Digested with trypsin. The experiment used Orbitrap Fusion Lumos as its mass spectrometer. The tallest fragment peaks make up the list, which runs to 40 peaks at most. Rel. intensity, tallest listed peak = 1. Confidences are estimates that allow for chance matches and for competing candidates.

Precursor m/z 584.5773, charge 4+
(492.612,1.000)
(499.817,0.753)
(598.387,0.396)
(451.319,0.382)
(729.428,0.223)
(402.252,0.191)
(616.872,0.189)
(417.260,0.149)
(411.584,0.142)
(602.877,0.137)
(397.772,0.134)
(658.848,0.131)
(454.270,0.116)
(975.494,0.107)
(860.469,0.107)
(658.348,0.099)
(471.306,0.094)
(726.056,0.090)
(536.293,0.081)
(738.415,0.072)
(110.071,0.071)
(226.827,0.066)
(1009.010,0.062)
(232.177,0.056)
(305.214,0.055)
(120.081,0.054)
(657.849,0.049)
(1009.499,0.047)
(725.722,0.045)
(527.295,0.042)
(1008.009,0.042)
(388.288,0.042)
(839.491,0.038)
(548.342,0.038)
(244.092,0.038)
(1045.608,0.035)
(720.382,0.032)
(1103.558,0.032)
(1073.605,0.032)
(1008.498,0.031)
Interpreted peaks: y1 = 451.319, y2 = 598.387, y3 = 729.428, y4 = 860.469, y5 = 975.494, y6 = 1103.558, b2++ = 397.772, b3++ = 471.306, b4++ = 499.817, b5++ = 548.342, b6++ = 616.872, b6+++ = 411.584, b7+++ = 454.270, b8++ = 738.415, b8+++ = 492.612, b9+++ = 536.293, QD internal = 244.092, imm(H) = 110.071, imm(F) = 120.081, whole tag = 305.214
Ranked matches:
* (tmtpro)-GK(tmtpro)FGPHQDMMFK(tmtpro): 0.99
Mods: a TMTpro tag on the N-terminus, a TMTpro tag on K2 and a TMTpro tag on K12
Molecular formula: C88[13C]21H170N20[15N]6O25S2
Theoretical neutral mass: 2334.2799 Da
Precursor mass error: +0.1 ppm
Bonds covered: 10 of 11
Stretches of unproven order: G1-K2